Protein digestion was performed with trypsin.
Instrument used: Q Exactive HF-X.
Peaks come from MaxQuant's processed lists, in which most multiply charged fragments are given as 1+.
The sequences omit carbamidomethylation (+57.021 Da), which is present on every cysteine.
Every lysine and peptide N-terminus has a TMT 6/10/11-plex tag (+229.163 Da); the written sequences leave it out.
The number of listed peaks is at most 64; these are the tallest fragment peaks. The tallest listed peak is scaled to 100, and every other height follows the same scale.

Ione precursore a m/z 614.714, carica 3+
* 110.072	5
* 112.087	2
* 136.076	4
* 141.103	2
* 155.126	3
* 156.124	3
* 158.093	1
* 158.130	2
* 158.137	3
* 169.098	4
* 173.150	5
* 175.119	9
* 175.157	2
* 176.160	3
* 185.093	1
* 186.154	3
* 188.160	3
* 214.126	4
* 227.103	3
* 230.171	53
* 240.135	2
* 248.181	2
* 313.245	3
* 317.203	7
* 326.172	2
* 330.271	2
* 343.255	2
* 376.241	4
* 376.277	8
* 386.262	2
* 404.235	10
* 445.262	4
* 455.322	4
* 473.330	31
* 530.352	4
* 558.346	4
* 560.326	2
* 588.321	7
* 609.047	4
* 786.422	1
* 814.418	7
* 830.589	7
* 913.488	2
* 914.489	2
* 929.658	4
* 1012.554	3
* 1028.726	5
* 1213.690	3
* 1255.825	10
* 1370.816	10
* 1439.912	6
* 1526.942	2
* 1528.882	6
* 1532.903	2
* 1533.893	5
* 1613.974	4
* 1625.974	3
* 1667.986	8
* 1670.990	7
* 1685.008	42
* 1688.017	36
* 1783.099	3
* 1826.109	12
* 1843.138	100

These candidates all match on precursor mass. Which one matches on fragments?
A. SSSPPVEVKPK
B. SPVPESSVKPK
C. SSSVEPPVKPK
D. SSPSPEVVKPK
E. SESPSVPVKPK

SSPSPEVVKPK, option D. The b and y ion matches total 9 for A, 7 for B, 8 for C, 11 for D and 7 for E.

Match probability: 0.99
Fragment assignments: 230.171: tag ion | 317.203: b1+ | 376.241: a2+ | 376.277: y1+ | 404.235: b2+ | 455.322: y2-H2O+ | 473.330: y2+ | 560.326: a4+ | 588.321: b4+ | 609.047: precursor-NH3+++ | 786.422: a6+ | 814.418: b6+ | 830.589: y3+ | 913.488: b7+ | 914.489: b7+ isotope | 929.658: y4+ | 1012.554: b8+ | 1028.726: y5+